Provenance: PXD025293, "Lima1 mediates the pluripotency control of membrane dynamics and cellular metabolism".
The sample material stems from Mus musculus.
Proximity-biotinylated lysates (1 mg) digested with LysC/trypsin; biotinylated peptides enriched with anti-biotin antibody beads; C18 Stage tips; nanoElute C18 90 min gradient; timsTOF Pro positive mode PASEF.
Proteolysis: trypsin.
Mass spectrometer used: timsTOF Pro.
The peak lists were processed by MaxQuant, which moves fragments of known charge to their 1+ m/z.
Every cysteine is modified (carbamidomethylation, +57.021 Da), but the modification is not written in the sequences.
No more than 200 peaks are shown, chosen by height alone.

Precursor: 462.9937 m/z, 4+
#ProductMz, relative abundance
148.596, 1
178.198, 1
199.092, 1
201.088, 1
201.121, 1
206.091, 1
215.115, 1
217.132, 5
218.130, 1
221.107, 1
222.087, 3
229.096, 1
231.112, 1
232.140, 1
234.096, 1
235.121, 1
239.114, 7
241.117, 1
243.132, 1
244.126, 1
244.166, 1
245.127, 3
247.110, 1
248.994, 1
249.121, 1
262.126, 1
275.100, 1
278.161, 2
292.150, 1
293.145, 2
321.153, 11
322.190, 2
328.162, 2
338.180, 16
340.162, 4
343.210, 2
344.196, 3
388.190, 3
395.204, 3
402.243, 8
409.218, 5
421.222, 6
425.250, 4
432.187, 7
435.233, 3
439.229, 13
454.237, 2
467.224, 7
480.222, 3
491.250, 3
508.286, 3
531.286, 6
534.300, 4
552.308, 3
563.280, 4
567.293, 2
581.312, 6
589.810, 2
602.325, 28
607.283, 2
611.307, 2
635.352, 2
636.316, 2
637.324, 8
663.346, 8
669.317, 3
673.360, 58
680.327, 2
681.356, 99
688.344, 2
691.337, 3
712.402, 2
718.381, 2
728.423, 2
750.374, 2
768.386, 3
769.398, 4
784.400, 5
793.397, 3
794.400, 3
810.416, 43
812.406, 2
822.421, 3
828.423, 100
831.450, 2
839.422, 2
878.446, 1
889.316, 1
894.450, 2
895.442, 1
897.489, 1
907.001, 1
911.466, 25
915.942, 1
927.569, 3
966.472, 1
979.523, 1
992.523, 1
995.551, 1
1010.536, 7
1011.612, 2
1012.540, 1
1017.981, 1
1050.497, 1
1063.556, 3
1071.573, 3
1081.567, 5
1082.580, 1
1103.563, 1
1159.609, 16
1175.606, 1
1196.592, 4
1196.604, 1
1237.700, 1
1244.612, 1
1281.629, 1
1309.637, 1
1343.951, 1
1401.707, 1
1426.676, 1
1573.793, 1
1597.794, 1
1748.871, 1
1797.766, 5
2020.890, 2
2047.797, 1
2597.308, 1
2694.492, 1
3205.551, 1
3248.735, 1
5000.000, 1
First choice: VTHTITDAVTHAAEGLGR (secure, 99%)
PTMs: none | Chemical formula: C78H129N25O27 | Share of listed intensity explained: 37% | Backbone bonds with an ion: 14 of 17 | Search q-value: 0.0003 | Organism: Mus musculus | Order not shown by the fragments: V1-T2, G15-L16, G17-R18
Fragment assignments: y2 (232.140) | y4 (402.243) | y5 (531.286) | y6 (602.325) | y7 (673.360) | y8 (810.416) | y9 (911.466) | y10 (1010.536) | y11 (1081.567) | y12 (1196.604) | b2 (201.121) | b3 (338.180) | b4 (439.229) | b5 (552.308) | b7 (768.386) | b8 (839.422) | y2-NH3 (215.115) | y8-NH3 (793.397) | y10-H2O (992.523) | y11-H2O (1063.556) | b4-H2O (421.222) | b5-H2O (534.300) | b6-H2O (635.352) | b7-H2O (750.374) | THT internal (340.162) | AVTH internal (409.218)